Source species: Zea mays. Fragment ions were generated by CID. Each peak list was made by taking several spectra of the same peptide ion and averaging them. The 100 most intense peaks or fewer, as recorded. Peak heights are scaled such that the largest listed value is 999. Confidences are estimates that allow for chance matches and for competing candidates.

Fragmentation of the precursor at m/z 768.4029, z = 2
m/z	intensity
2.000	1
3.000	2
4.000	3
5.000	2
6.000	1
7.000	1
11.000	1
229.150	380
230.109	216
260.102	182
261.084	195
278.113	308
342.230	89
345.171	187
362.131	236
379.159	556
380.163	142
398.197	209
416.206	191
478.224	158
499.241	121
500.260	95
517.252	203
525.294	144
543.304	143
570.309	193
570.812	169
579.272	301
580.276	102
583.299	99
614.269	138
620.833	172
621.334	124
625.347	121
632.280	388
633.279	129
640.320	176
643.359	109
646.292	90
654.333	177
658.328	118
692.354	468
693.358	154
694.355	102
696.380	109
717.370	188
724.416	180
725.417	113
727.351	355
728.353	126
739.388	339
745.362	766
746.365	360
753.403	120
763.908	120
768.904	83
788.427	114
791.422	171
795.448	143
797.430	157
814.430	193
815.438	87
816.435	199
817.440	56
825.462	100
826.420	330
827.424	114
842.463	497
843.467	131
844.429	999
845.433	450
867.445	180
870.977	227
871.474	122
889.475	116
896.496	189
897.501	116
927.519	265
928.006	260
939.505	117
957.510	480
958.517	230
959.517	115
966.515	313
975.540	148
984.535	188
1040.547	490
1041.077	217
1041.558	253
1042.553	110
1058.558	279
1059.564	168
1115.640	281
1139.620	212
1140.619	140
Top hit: SGVTATDLVLTVTQM (confidence 99%)
Formula: C65H114N16O24S
Backbone bonds with an ion: 10 of 14
Stretches of unproven order: S1-T4, Q14-M15
Assignments: 278.11 -> y2, 379.16 -> y3, 478.22 -> y4, 579.27 -> y5, 692.35 -> y6, 791.42 -> y7, 345.17 -> b4, 416.21 -> b5, 517.25 -> b6, 632.28 -> b7, 745.36 -> b8, 844.43 -> b9, 957.51 -> b10, 1058.56 -> b11, 260.10 -> y2-H2O, 261.08 -> y2-NH3, 362.13 -> y3-NH3, 398.20 -> b5-H2O, 499.24 -> b6-H2O, 614.27 -> b7-H2O, 727.35 -> b8-H2O, 826.42 -> b9-H2O, 939.51 -> b10-H2O, 1040.55 -> b11-H2O, 1139.62 -> b12-H2O, 717.37 -> a8, 816.44 -> a9, 230.11 -> int. TQ, 380.16 -> y3 iso1, 580.28 -> y5 iso1, 633.28 -> b7 iso1, 693.36 -> y6 iso1, 694.36 -> y6 iso2, 728.35 -> b8-H2O iso1, 746.37 -> b8 iso1, 817.44 -> a9 iso1, 827.42 -> b9-H2O iso1, 845.43 -> b9 iso1, 958.52 -> b10 iso1, 959.52 -> b10 iso2, 1041.56 -> b11-H2O iso1, 1042.55 -> b11-H2O iso2, 1059.56 -> b11 iso1, 1140.62 -> b12-H2O iso1